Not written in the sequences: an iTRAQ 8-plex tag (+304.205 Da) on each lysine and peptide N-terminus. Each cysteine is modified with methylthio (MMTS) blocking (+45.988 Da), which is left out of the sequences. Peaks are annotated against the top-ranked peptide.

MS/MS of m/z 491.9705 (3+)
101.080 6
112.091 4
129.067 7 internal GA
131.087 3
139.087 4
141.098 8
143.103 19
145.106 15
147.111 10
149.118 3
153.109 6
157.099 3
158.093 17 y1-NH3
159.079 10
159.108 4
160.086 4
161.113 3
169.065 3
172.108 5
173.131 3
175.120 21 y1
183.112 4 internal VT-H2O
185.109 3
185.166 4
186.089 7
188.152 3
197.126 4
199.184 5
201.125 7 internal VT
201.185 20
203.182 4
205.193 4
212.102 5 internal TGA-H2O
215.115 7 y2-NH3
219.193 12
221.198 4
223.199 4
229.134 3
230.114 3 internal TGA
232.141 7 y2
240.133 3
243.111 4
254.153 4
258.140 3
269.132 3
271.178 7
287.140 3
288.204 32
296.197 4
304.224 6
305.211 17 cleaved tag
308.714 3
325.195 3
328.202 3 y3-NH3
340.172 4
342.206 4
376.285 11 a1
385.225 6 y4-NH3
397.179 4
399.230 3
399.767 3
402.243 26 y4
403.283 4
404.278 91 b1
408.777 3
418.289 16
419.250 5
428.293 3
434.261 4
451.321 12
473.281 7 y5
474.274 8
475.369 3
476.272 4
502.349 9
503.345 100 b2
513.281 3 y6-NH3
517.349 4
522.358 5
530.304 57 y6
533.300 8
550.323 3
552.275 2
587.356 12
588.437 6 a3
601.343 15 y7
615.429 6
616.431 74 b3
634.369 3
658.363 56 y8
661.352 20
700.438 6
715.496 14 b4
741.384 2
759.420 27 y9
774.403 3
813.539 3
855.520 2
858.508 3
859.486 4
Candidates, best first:
1. VVLVTGAGAGLGR - high
Modified residues: only the fixed ones
Formula: C58[13C]7H116N19[15N]O18
Calculated monoisotopic mass: 1472.8982 Da
Error: -5.8 ppm
Explained intensity: 57%
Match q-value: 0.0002
Protein match: Peroxisomal multifunctional enzyme type 2 (HSD17B4, P51659)
Location: 11-23
Protein's organism: Homo sapiens

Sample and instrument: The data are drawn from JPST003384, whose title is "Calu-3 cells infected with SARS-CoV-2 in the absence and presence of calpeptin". Sampled organism(s): Homo sapiens. Sample details: strain: Calu-3; material: cells. The enzyme used for digestion was trypsin. For these measurements the instrument was TripleTOF 5600.